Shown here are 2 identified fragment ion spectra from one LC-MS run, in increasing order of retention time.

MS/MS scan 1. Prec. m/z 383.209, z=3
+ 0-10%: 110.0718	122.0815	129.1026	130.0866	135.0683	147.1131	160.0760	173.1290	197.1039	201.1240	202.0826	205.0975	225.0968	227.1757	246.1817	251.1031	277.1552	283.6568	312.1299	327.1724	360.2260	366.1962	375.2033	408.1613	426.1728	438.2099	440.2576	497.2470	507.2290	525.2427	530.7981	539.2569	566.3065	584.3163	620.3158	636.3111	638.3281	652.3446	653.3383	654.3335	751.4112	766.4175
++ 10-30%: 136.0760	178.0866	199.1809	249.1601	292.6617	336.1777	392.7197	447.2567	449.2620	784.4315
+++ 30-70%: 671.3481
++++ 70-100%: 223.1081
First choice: SYILSHSNVK
How sure: near certain, 99%
Backbone bonds with an ion: 9 of 9
Precursor neutral mass: 1146.605 Da
What each peak is:
m/z 223.1081: a2
m/z 671.3481: y6
m/z 199.1809: int. IL-CO
m/z 136.0760: imm Y
m/z 392.7197: y7++
m/z 336.1777: y6++
m/z 784.4315: y7
m/z 447.2567: y4
m/z 449.2620: y8++
m/z 249.1601: int. YI-CO
m/z 292.6617: y5++
m/z 584.3163: y5
m/z 251.1031: b2
m/z 227.1757: int. IL
m/z 147.1131: y1
m/z 129.1026: y1-H2O
m/z 225.0968: int. SH
m/z 130.0866: y1-NH3
m/z 327.1724: y6-H2O++
m/z 653.3383: y6-H2O
m/z 426.1728: int. SHSN
m/z 360.2260: y3
m/z 277.1552: int. YI
m/z 110.0718: imm H
m/z 440.2576: y8-H2O++
m/z 202.0826: int. SN
m/z 438.2099: int. HSNV
m/z 201.1240: int. LS
m/z 766.4175: y7-H2O
m/z 246.1817: y2
m/z 173.1290: int. LS-CO
m/z 566.3065: y5-H2O
m/z 197.1039: int. SH-CO
m/z 283.6568: y5-H2O++
m/z 312.1299: int. SHS
m/z 530.7981: y9++

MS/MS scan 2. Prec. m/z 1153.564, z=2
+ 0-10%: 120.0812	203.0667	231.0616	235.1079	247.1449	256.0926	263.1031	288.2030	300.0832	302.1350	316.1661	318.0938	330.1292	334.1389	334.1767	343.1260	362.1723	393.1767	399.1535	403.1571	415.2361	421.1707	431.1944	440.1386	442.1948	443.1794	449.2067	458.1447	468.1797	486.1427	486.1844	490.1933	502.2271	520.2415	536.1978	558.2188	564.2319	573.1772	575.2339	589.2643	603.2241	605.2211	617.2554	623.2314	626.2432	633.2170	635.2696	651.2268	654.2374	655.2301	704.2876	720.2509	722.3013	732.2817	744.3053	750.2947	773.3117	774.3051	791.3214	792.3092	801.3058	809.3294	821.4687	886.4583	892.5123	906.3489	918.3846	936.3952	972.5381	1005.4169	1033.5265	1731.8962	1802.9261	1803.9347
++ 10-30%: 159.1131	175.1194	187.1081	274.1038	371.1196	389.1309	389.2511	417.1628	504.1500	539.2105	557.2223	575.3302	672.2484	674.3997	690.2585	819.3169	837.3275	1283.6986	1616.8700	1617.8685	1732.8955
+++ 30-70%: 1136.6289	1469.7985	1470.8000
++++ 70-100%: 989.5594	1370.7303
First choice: SVDDSADFVSFFPAFVWTLR
How sure: near certain, 99%
Backbone bonds with an ion: 18 of 19
Precursor neutral mass: 2305.113 Da
What each peak is:
m/z 989.5594: y8
m/z 1370.7303: y11
m/z 1136.6289: y9
m/z 1470.8000: y12 M+1
m/z 1469.7985: y12
m/z 1283.6986: y10
m/z 575.3302: y4
m/z 672.2484: b7-H2O
m/z 819.3169: b8-H2O
m/z 690.2585: b7
m/z 837.3275: b8
m/z 674.3997: y5
m/z 389.2511: y3
m/z 1617.8685: y13 M+1
m/z 159.1131: a2
m/z 187.1081: b2
m/z 417.1628: b4
m/z 389.1309: int. DDSA
m/z 1732.8955: y14 M+1
m/z 1616.8700: y13
m/z 557.2223: b6-H2O
m/z 175.1194: y1
m/z 274.1038: int. DSA
m/z 318.0938: int. DDS
m/z 1731.8962: y14
m/z 120.0812: imm F
m/z 821.4687: y6
m/z 300.0832: int. DDS-H2O
m/z 302.1350: b3
m/z 316.1661: int. FPA
m/z 918.3846: b9-H2O
m/z 486.1844: b5-H2O
m/z 399.1535: b4-H2O
m/z 421.1707: int. SADF
m/z 288.2030: y2
m/z 936.3952: b9
m/z 575.2339: b6
m/z 256.0926: int. DSA-H2O
m/z 415.2361: int. PAFV
m/z 231.0616: int. DD
m/z 892.5123: y7
m/z 263.1031: int. DF
m/z 449.2067: int. DFVS
m/z 235.1079: int. SF
m/z 203.0667: int. DS
m/z 1803.9347: y15 M+1
m/z 362.1723: int. DFV
m/z 330.1292: int. VDD
m/z 1005.4169: b10-H2O
m/z 334.1389: int. ADF
m/z 809.3294: a8
m/z 972.5381: y8-NH3
m/z 1802.9261: y15
m/z 334.1767: int. FVS
m/z 247.1449: int. FV

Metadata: Origin (species): Homo sapiens. Fragmentation mode: HCD.